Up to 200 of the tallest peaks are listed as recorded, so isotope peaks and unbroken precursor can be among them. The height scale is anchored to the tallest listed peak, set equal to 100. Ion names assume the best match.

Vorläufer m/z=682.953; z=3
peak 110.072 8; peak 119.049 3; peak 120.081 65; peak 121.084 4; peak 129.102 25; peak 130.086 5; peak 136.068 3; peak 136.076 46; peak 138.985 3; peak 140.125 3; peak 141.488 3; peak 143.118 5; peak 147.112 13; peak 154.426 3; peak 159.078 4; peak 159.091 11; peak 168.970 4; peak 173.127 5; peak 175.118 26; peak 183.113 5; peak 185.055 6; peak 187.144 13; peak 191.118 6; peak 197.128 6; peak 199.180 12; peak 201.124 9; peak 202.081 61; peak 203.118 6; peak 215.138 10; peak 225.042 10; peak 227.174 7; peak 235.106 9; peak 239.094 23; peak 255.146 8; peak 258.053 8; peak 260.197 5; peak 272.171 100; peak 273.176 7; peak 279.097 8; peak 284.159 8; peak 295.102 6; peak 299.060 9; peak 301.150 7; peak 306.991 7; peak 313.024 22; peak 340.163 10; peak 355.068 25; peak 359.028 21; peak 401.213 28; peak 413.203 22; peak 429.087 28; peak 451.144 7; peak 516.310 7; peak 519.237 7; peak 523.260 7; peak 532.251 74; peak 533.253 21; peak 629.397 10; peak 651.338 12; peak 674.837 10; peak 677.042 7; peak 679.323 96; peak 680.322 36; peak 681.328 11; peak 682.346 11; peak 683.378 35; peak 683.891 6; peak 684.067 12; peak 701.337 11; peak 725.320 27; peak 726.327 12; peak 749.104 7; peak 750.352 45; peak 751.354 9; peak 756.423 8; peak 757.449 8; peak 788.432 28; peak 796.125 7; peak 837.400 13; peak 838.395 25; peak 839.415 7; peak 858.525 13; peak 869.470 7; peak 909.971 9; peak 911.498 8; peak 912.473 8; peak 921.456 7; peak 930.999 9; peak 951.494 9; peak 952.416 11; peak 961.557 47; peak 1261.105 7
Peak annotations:
mz,ion
120.081,F immonium
121.084,F immonium 13C
136.076,Y immonium
159.078,GT internal
159.091,W immonium
175.118,y1
185.055,b2-17
202.081,b2
255.146,y2-17
272.171,y2
273.176,y2 13C
279.097,DY internal
301.150,b3
340.163,y5^2+
401.213,y3
451.144,GDYD internal
532.251,y4
533.253,y4 13C
679.323,y5
680.322,y5 13C
681.328,y5 13C2
750.352,y6
751.354,y6 13C
837.400,y7
952.416,y8
Plausible peptides:
#1 SNVGTWGDYDDSAFMEPR - 99%
Mods: none
Formula: C88H123N23O32S
Matched intensity: 49%
Cleavages seen: 10 of 17
Precursor neutral mass: 2045.837 Da

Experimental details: The sample is from Homo sapiens. Proteolysis: trypsin. Frag. method: HCD.